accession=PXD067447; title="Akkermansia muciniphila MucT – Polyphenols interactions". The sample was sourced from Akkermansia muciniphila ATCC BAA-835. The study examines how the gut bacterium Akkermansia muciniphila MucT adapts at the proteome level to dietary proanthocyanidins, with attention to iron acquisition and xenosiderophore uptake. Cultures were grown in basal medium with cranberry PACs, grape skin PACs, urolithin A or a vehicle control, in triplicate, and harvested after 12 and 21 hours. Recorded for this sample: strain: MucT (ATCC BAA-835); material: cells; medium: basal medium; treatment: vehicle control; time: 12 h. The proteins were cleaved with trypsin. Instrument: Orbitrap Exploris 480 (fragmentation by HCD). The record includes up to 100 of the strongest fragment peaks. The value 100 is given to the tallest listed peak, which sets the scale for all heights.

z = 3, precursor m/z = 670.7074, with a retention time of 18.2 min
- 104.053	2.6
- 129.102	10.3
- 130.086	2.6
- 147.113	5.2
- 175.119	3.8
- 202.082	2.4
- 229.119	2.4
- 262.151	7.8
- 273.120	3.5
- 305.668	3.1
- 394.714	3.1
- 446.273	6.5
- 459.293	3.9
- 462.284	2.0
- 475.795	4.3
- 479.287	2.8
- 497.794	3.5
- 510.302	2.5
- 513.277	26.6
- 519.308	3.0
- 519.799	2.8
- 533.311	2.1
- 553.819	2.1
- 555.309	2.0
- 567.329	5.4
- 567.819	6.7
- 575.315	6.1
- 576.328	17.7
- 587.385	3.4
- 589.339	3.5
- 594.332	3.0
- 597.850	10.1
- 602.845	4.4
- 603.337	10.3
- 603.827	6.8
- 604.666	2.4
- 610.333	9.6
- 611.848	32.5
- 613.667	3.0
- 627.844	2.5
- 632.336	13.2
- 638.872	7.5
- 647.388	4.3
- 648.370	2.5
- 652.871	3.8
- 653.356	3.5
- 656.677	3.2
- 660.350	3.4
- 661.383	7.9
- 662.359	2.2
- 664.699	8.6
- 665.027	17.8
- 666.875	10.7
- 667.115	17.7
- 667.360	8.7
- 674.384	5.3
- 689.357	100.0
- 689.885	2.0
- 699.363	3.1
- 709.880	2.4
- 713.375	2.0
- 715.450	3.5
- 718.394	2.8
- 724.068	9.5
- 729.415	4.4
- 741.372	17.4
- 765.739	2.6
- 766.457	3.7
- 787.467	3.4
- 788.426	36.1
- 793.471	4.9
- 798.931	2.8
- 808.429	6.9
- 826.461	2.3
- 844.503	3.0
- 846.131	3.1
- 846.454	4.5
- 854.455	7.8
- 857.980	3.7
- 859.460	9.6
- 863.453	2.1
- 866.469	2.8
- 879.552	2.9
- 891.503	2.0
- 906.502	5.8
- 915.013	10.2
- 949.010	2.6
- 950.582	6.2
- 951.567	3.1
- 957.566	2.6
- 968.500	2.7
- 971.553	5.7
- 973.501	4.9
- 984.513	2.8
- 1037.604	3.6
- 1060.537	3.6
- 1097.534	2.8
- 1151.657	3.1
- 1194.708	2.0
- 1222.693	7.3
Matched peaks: y(1) +R = 175.119, y(4) +SAL = 446.273, y(5) +E = 575.315, y(6) +G = 632.336, y(7) +G = 689.357, y(8) +V = 788.426, y(8)^2 = 394.714, y(9) +A = 859.460, y(10) +N = 973.501, y(11) +S = 1060.537, y(16)^2 = 798.931, y(18)^2 +GK = 891.503, y(19)^2 +D = 949.010, b(2) +LD = 229.119, b(7) = 766.457, b(8) +L = 879.552, b(9) +A = 950.582, b(9)^2 = 475.795, b(10) +S = 1037.604, b(10)^2 = 519.308, b(11) +N = 1151.657, b(11)^2 = 576.328, b(12) +A = 1222.693, b(12)^2 = 611.848, b(13)^2 +V = 661.383, b(14)^2 +G = 689.885, b(15)^2 +G = 718.394, b(10)-H2O^2 = 510.302, b(11)-H2O^2 = 567.329, b(11)-NH3^2 = 567.819, b(12)-H2O^2 = 602.845, b(12)-NH3^2 = 603.337, b(13)-NH3^2 = 652.871, b(15)-NH3^2 = 709.880, precursor-H2O^3 = 664.699, precursor-NH3^3 = 665.027, int(SN) = 202.082, int(ASN) = 273.120
Candidates, best first:
1. LDGKRPVLASNAVGGESALR: 99%
Modifications: none
Formula: C85H148N28O28
Theoretical neutral mass: 2009.1018 Da
Intensity explained: 53%
Bonds covered: 14 of 19
Source protein: enoyl-[acyl-carrier-protein] reductase (Amuc_1190, B2URD0)
Location: 209-228
Taxon: Akkermansia muciniphila